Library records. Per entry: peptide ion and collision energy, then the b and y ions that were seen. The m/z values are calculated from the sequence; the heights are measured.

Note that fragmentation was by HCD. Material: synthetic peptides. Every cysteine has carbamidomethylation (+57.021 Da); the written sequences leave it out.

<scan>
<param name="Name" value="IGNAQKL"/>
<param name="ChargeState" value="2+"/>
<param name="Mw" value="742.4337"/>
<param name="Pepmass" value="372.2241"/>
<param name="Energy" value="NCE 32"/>
<peakList>
<p mass="132.102" relInt="130" ion="y1"/>
<p mass="171.113" relInt="330" ion="b2"/>
<p mass="260.197" relInt="989" ion="y2"/>
<p mass="285.156" relInt="140" ion="b3"/>
<p mass="356.193" relInt="110" ion="b4"/>
<p mass="388.255" relInt="150" ion="y3"/>
<p mass="459.293" relInt="210" ion="y4"/>
<p mass="573.336" relInt="180" ion="y5"/>
<p mass="612.346" relInt="130" ion="b6"/>
<p mass="630.357" relInt="999" ion="y6"/>
</peakList>
</scan>

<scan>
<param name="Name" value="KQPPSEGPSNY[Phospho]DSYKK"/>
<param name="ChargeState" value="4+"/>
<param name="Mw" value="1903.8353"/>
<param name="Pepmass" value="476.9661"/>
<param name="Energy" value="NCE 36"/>
<peakList>
<p mass="147.113" relInt="999" ion="y1"/>
<p mass="257.161" relInt="350" ion="b2"/>
<p mass="263.155" relInt="175" ion="y4(2+)"/>
<p mass="275.208" relInt="550" ion="y2"/>
<p mass="354.214" relInt="800" ion="b3"/>
<p mass="394.501" relInt="200" ion="y9(3+)"/>
<p mass="438.271" relInt="200" ion="y3"/>
<p mass="525.303" relInt="600" ion="y4"/>
<p mass="538.298" relInt="425" ion="b5"/>
<p mass="542.721" relInt="500" ion="y8(2+)"/>
<p mass="591.247" relInt="775" ion="y9(2+)"/>
<p mass="619.758" relInt="400" ion="y10(2+)"/>
<p mass="640.330" relInt="450" ion="y5"/>
<p mass="883.360" relInt="425" ion="y6"/>
<p mass="997.403" relInt="375" ion="y7"/>
<p mass="1084.435" relInt="750" ion="y8"/>
</peakList>
</scan>

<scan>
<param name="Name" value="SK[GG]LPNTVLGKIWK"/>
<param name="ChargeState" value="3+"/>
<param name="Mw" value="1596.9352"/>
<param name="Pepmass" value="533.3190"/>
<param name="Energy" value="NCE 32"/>
<peakList>
<p mass="147.113" relInt="250" ion="y1"/>
<p mass="327.682" relInt="40" ion="b5(2+)"/>
<p mass="330.177" relInt="140" ion="b2"/>
<p mass="333.192" relInt="280" ion="y2"/>
<p mass="372.742" relInt="100" ion="y6(2+)"/>
<p mass="378.206" relInt="100" ion="b6(2+)"/>
<p mass="443.261" relInt="330" ion="b3"/>
<p mass="446.276" relInt="120" ion="y3"/>
<p mass="578.348" relInt="500" ion="y10(2+)"/>
<p mass="631.393" relInt="549" ion="y5"/>
<p mass="634.890" relInt="200" ion="y11(2+)"/>
<p mass="654.357" relInt="200" ion="b5"/>
<p mass="744.477" relInt="999" ion="y6"/>
<p mass="755.405" relInt="390" ion="b6"/>
<p mass="843.545" relInt="140" ion="y7"/>
<p mass="854.473" relInt="130" ion="b7"/>
<p mass="944.593" relInt="80" ion="y8"/>
<p mass="1155.688" relInt="80" ion="y10"/>
</peakList>
</scan>

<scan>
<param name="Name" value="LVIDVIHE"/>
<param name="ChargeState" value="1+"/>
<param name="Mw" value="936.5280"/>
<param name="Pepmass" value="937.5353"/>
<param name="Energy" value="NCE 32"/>
<peakList>
<p mass="213.160" relInt="230" ion="b2"/>
<p mass="285.119" relInt="999" ion="y2"/>
<p mass="326.244" relInt="60" ion="b3"/>
<p mass="398.203" relInt="300" ion="y3"/>
<p mass="441.271" relInt="619" ion="b4"/>
<p mass="497.272" relInt="50" ion="y4"/>
<p mass="540.339" relInt="350" ion="b5"/>
<p mass="612.299" relInt="80" ion="y5"/>
<p mass="653.423" relInt="100" ion="b6"/>
<p mass="725.383" relInt="50" ion="y6"/>
<p mass="790.482" relInt="120" ion="b7"/>
</peakList>
</scan>

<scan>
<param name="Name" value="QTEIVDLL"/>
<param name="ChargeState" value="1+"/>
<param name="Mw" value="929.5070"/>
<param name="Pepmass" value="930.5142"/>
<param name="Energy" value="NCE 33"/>
<peakList>
<p mass="230.114" relInt="410" ion="b2"/>
<p mass="359.156" relInt="999" ion="b3"/>
<p mass="472.240" relInt="629" ion="b4"/>
<p mass="686.336" relInt="290" ion="b6"/>
</peakList>
</scan>